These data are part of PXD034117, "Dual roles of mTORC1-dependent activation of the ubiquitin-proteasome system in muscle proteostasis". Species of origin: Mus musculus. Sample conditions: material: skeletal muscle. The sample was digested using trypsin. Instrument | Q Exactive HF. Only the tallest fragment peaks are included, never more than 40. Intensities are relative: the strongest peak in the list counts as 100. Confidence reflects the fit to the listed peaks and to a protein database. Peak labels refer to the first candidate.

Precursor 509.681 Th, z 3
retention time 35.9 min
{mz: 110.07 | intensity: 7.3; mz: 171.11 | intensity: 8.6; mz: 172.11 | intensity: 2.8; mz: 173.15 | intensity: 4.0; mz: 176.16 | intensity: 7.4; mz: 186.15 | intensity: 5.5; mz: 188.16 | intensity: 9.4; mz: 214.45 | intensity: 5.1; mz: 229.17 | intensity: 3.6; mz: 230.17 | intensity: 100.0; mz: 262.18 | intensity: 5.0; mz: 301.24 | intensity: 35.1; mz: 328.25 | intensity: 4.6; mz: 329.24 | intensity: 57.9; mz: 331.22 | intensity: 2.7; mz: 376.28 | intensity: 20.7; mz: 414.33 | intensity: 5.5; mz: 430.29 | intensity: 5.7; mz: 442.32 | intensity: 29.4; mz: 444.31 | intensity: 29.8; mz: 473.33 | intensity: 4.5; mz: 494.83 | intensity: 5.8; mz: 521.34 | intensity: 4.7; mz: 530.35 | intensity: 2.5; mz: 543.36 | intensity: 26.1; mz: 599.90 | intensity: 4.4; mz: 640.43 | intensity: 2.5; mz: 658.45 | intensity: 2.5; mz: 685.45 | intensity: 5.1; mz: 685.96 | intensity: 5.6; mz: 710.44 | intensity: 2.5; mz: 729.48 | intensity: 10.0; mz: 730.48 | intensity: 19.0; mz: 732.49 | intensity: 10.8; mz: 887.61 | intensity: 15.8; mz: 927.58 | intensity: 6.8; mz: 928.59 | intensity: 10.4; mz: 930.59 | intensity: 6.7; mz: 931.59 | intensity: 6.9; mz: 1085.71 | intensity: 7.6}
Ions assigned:
376.28: y1
887.61: y4
444.31: y4++
494.83: y5++
1085.71: y6
543.36: y6++
599.90: y7++
329.24: b1
442.32: b2
640.43: b4
301.24: a1
414.33: a2
710.44: int. PTPGK[+229.1629]
230.17: tag ion
Match: [+229.1629]-VIPTPGK[+229.1629]K[+229.1629] (50%) / [+229.1629]-VIPTK[+229.1629]GPK[+229.1629] (35%)
Measured neutral mass: 1526.021 Da